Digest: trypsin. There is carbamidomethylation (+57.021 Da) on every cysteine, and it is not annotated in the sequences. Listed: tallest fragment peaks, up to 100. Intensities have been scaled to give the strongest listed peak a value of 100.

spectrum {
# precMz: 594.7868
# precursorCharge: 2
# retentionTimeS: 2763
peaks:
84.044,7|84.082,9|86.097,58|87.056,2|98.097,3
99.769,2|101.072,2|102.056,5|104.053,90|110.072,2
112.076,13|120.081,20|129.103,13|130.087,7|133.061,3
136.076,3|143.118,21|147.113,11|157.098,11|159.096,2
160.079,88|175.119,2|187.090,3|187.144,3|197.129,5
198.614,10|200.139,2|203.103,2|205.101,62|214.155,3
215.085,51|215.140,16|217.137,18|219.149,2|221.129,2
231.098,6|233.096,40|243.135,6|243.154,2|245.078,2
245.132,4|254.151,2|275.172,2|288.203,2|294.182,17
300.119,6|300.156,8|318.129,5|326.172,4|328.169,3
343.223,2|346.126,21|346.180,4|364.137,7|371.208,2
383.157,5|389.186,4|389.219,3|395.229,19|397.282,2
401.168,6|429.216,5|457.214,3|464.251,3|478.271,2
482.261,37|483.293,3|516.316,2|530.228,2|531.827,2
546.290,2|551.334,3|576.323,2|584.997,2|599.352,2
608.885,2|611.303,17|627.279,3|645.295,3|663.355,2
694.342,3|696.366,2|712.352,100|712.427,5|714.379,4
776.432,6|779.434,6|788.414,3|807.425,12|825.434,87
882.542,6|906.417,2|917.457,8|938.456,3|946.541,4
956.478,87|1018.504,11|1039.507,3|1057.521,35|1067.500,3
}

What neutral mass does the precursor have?
The calculation (m/z − 1.00728) × 2 returns 1187.559 Da.

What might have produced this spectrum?
MTMLTESTFK - confident, 99%

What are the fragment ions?
84.044 = immonium E-H2O; 84.082 = immonium K-NH3; 86.097 = immonium L/I; 102.056 = immonium E; 104.053 = immonium M; 120.081 = immonium F; 129.103 = y1-H2O; 130.087 = y1-NH3; 147.113 = y1; 187.144 = int(LT-CO); 197.129 = int(LT-H2O); 203.103 = int(TE-CO); 205.101 = a2; 215.085 = b2-H2O; 215.140 = int(LT); 217.137 = int(ML-CO); 231.098 = int(TE); 233.096 = b2; 245.132 = int(ML); 294.182 = y2; 300.119 = int(TES-H2O); 318.129 = int(TES); 328.169 = int(TML-H2O); 346.126 = b3-H2O; 346.180 = int(TML); 364.137 = b3; 395.229 = y3; 464.251 = y4-H2O; 482.261 = y4; 611.303 = y5; 694.342 = y6-H2O; 712.352 = y6; 807.425 = y7-H2O; 825.434 = y7; 956.478 = y8; 1039.507 = y9-H2O; 1057.521 = y9

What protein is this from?
14 kDa fatty acid-binding protein (P29498), residues 49 to 58.